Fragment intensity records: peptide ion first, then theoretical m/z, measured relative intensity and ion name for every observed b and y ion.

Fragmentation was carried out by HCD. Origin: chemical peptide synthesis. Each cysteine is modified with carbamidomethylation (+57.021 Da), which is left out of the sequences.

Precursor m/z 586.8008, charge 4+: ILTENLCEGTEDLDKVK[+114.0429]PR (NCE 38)
514.310; 100.0 [y3+]
856.500; 90.0 [y6+]
613.378; 88.0 [y4+]
741.473; 84.0 [y5+]
686.365; 82.0 [y11++]
272.172; 76.0 [y2+]
571.309; 57.0 [b5+]
750.886; 44.0 [y12++]
1084.611; 41.0 [y8+]
542.809; 33.0 [y8++]
969.584; 32.0 [y7+]
227.175; 28.0 [b2+]
607.330; 27.0 [y9++]
175.119; 23.0 [y1+]
830.902; 23.0 [y13++]
554.270; 22.0 [y13+++]
371.240; 19.0 [y5++]
657.854; 18.0 [y10++]
1213.654; 18.0 [y9+]
485.296; 17.0 [y7++]
684.393; 17.0 [b6+]
428.754; 15.0 [y6++]
328.223; 8.0 [b3+]
457.266; 7.0 [b4+]
887.444; 6.0 [y14++]
1371.723; 5.0 [y11+]

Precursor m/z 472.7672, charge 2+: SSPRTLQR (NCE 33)
175.119; 100.0 [y1+]
770.416; 72.9 [b7+]
517.309; 44.3 [y4+]
175.071; 42.8 [b2+]
385.735; 41.4 [y6++]
642.357; 25.7 [b6+]
428.225; 12.9 [b4+]
416.262; 11.4 [y3+]
429.251; 10.0 [y7++]
303.178; 8.6 [y2+]
529.273; 8.6 [b5+]

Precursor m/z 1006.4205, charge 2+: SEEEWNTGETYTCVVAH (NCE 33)
217.082; 100.0 [b2+]
156.077; 81.0 [y1+]
346.124; 73.0 [b3+]
227.114; 70.0 [y2+]
475.167; 50.0 [b4+]
326.182; 44.0 [y3+]
1136.504; 39.0 [y10+]
686.329; 35.0 [y6+]
950.440; 32.0 [y8+]
585.281; 29.0 [y5+]
1237.552; 28.0 [y11+]
1351.595; 27.0 [y12+]
661.246; 22.0 [b5+]
849.392; 21.0 [y7+]
425.251; 18.0 [y4+]
1079.483; 10.0 [y9+]
775.289; 7.0 [b6+]
1537.674; 7.0 [y13+]
876.337; 6.0 [b7+]

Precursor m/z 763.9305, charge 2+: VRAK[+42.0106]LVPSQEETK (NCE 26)
709.472; 100.0 [b6+]
818.389; 74.0 [y7+]
1279.700; 47.0 [b11+]
248.160; 42.0 [y2+]
1150.658; 21.0 [b10+]
610.404; 13.0 [b5+]
1021.615; 13.0 [b9+]
377.203; 12.0 [y3+]
1380.748; 12.0 [b12+]
147.113; 7.0 [y1+]
640.354; 6.0 [b11++]
690.878; 5.0 [b12++]
893.557; 5.0 [b8+]
917.457; 5.0 [y8+]
506.246; 4.0 [y4+]

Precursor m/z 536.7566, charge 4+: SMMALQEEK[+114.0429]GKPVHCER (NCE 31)
797.372; 100.0 [y6+]
741.860; 77.0 [y11++]
805.889; 68.0 [y12++]
575.290; 58.0 [y13+++]
642.649; 55.0 [y15+++]
219.080; 54.0 [b2+]
598.969; 48.0 [y14+++]
862.431; 44.0 [y13++]
897.949; 31.0 [y14++]
677.338; 29.0 [y10++]
399.190; 26.0 [y6++]
537.595; 22.0 [y12+++]
612.817; 22.0 [y9++]
491.748; 15.0 [y8++]
601.251; 15.0 [y4+]
350.120; 11.0 [b3+]
464.192; 9.0 [y3+]
175.119; 8.0 [y1+]
982.489; 7.0 [y8+]
301.129; 6.0 [y4++]
421.157; 5.0 [b4+]
494.909; 4.0 [y11+++]
560.945; 4.0 [b14+++]
408.880; 3.0 [y9+++]
463.237; 3.0 [y7++]
482.236; 3.0 [b12+++]
304.162; 2.0 [y2+]
515.258; 2.0 [b13+++]
700.320; 2.0 [y5+]
451.895; 1.0 [y10+++]

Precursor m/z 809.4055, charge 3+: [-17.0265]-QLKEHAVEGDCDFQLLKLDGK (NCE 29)
204.134; 100.0 [y2+]
683.291; 57.0 [b12++]
673.424; 53.0 [y6+]
786.508; 52.0 [y7+]
560.340; 46.0 [y5+]
432.245; 45.0 [y4+]
319.161; 35.0 [y3+]
789.425; 34.0 [b7+]
690.357; 30.0 [b6+]
619.320; 27.0 [b5+]
820.854; 25.0 [b14++]
531.321; 24.0 [y9++]
1112.041; 22.0 [b19++]
1365.574; 21.0 [b12+]
482.261; 19.0 [b4+]
914.567; 18.0 [y8+]
545.762; 17.0 [b10++]
918.468; 17.0 [b8+]
1090.516; 17.0 [b10+]
668.850; 16.0 [y11++]
147.113; 14.0 [y1+]
819.396; 13.0 [y14++]
972.978; 12.0 [y17++]
1061.635; 12.0 [y9+]
754.874; 11.0 [y13++]
756.825; 11.0 [b13++]
868.930; 10.0 [y15++]
904.448; 10.0 [y16++]
877.396; 9.0 [b15++]
1512.642; 8.0 [b13+]
353.218; 7.0 [b3+]
1176.662; 7.0 [y10+]
457.787; 6.0 [y8++]
459.738; 6.0 [b8++]
625.777; 6.0 [b11++]
345.682; 5.0 [b6++]
1054.528; 5.0 [b18++]
310.164; 4.0 [b5++]
393.758; 4.0 [y7++]
395.216; 4.0 [b7++]
975.489; 4.0 [b9+]
1037.499; 4.0 [y18++]
488.248; 3.0 [b9++]
588.835; 3.0 [y10++]
726.364; 3.0 [y12++]
933.938; 3.0 [b16++]
1250.547; 3.0 [b11+]
1336.693; 3.0 [y11+]
1508.741; 3.0 [y13+]
1640.701; 3.0 [b14+]
225.123; 2.0 [b2+]
997.986; 2.0 [b17++]
1140.552; 2.0 [b20++]
1753.785; 2.0 [b15+]
1451.720; 1.0 [y12+]
1637.784; 1.0 [y14+]
1866.869; 1.0 [b16+]

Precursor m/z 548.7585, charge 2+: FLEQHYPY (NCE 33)
279.134; 100.0 [y2+]
182.081; 38.0 [y1+]
261.160; 36.0 [b2+]
818.383; 31.0 [b6+]
836.357; 30.0 [y6+]
442.197; 25.0 [y3+]
655.320; 25.0 [b5+]
579.256; 17.0 [y4+]
949.441; 12.0 [y7+]
707.315; 6.0 [y5+]
518.261; 5.0 [b4+]
390.202; 4.0 [b3+]
475.224; 3.0 [y7++]

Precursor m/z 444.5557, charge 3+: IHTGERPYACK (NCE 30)
541.258; 100.0 [y9++]
251.150; 40.0 [b2+]
490.735; 17.0 [y8++]
609.788; 17.0 [y10++]
307.143; 13.0 [y2+]
147.113; 12.0 [y1+]
638.297; 8.0 [y5+]
980.462; 6.0 [y8+]
378.181; 5.0 [y3+]
319.652; 3.0 [y5++]
352.198; 3.0 [b3+]
593.277; 2.0 [b10++]
1081.510; 2.0 [y9+]
397.703; 1.0 [y6++]

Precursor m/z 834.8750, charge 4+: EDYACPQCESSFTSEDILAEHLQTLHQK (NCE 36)
245.077; 100.0 [b2+]
412.230; 97.8 [y3+]
1204.643; 91.2 [y10+]
408.140; 74.7 [b3+]
867.505; 58.3 [y7+]
1004.564; 58.3 [y8+]
1317.727; 51.7 [y11+]
1133.606; 49.4 [y9+]
479.177; 47.2 [b4+]
275.171; 46.1 [y2+]
626.362; 46.1 [y5+]
754.421; 41.7 [y6+]
639.208; 39.6 [b5+]
659.367; 31.9 [y11++]
602.825; 28.6 [y10++]
881.460; 28.6 [y15++]
525.314; 15.4 [y4+]
502.785; 14.3 [y8++]
147.113; 13.2 [y1+]
773.423; 12.1 [y13++]
715.909; 11.0 [y12++]
1092.550; 11.0 [y19++]
736.261; 8.8 [b6+]